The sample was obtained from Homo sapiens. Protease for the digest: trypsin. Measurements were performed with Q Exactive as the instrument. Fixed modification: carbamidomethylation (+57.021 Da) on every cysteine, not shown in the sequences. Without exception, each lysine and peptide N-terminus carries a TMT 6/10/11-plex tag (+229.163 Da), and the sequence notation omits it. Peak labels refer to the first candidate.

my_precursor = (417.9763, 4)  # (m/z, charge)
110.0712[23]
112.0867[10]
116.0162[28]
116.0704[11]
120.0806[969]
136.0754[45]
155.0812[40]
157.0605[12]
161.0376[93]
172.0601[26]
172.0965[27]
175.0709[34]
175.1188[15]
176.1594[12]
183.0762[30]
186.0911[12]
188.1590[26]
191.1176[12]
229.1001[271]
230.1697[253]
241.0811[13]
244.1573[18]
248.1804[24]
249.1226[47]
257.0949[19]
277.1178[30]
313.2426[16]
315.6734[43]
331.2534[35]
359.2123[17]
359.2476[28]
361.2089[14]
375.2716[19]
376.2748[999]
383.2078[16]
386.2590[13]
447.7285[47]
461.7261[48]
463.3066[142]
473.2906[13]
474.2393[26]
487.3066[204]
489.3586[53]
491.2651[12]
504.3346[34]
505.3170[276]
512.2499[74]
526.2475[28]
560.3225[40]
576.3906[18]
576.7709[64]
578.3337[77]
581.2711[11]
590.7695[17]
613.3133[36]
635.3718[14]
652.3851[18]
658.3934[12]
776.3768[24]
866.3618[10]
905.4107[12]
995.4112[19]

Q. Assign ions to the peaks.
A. 376.2748 is y1, 489.3586 is y2, 359.2123 is b1, 474.2393 is b2, 315.6734 is b3++, 461.7261 is b5++, 526.2475 is b6++, 590.7695 is b7++, 359.2476 is y1-NH3, 613.3133 is b3-NH3, 776.3768 is b4-NH3, 905.4107 is b5-NH3, 112.0867 is Imm-R-NH3, 136.0754 is Imm-Y, 230.1697 is tag ion

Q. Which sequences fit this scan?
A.
1) EDRYEEEIK: 99%